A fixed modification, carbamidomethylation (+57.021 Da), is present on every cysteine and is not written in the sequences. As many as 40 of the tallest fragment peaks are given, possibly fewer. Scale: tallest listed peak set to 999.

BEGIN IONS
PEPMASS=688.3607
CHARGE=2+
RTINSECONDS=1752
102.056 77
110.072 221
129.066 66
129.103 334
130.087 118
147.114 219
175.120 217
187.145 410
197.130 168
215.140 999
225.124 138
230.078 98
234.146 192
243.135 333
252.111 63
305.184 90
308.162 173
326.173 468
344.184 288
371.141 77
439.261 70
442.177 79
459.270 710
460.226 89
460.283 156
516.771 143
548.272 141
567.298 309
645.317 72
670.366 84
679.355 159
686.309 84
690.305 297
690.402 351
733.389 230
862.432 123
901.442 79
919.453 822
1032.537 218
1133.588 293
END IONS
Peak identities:
y1 +K: 147.114
y2 +S: 234.146
y3 +A: 305.184
y5 +NE: 548.272
y7 +GK: 733.389
y8 +E: 862.432
y9 +G: 919.453
y9²⁺: 460.226
y10 +I: 1032.537
y10²⁺: 516.771
y11 +T: 1133.588
y11²⁺: 567.298
b2 +EI: 243.135
b3 +T: 344.184
y1-H2O: 129.103
y1-NH3: 130.087
y9-H2O: 901.442
b2-H2O: 225.124
b3-H2O: 326.173
b4-H2O: 439.261
a1: 102.056
a2: 215.140
precursor-H2O²⁺: 679.355
Suggested sequence: EITIGEGKNEASK [confident, 99%]
Modifications: none
Chemical formula: C57H98N16O23
Precursor mass error: +5.6 ppm
Bonds covered: 9 of 12
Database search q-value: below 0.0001
Taxon: Candida albicans
Order not shown by the fragments: E1-I2, G7-K8, N9-E10

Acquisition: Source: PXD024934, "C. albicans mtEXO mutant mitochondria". Material from Candida albicans was analysed. Experimental condition: material: isolated mitochondria; extract: FASP trypsin digest. The proteins had been digested by trypsin. MS2 spectra: HCD, acquired on LTQ Orbitrap Elite.